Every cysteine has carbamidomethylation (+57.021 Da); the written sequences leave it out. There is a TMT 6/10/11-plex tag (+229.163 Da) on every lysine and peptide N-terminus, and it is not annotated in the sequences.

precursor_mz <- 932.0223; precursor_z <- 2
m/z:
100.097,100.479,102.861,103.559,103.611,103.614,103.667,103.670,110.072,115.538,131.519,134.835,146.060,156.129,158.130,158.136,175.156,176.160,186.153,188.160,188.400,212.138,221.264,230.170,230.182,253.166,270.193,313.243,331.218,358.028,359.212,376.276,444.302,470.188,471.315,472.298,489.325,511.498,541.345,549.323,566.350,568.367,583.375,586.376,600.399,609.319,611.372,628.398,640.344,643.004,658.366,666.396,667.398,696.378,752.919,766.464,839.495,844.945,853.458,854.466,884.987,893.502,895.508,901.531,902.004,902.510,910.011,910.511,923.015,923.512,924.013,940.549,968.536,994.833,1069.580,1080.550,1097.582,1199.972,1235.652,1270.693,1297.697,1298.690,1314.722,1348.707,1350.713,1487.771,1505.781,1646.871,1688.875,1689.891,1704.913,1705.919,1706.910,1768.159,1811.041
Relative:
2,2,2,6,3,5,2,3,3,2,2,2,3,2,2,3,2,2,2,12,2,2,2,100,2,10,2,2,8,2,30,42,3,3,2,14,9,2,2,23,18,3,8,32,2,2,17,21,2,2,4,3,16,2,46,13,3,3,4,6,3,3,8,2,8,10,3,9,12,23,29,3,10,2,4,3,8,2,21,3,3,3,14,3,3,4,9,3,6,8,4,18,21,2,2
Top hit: ELRPNEEVTW(kyn)K
Chance of being right: 0.90
Modifications: oxidation to kynurenine on W10 | Formula: C77[13C]8H137N19[15N]2O25 | Calculated monoisotopic mass: 1862.0304 Da | Mass error: -0.2 ppm | Matched intensity: 62%
Labelled peaks: whole tag (230.170) | LR internal (270.193) | a1 (331.218) | b1 (359.212) | y1 (376.276) | a2 (444.302) | PNEE internal (470.188) | b2 (472.298) | y2-NH3 (549.323) | y2 (566.350) | a3 (600.399) | y8-H2O++ (609.319) | b3-NH3 (611.372) | b3 (628.398) | b9-H2O++ (640.344) | y3 (667.398) | y9++ (696.378) | y10++ (752.919) | y4 (766.464) | b5 (839.495) | y5 (895.508) | p-H2O++ (923.015) | p-NH3++ (923.512) | p-NH3++ isotope (924.013) | b6 (968.536) | a7 (1069.580) | b7-NH3 (1080.550) | b7 (1097.582) | y8 (1235.652) | b9 (1297.697) | b9 isotope (1298.690) | b10 (1487.771)

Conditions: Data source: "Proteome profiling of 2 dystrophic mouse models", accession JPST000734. Source organism: Mus musculus. Enzyme used for proteolysis: trypsin. Spectra were acquired by HCD fragmentation; the instrument was Q Exactive.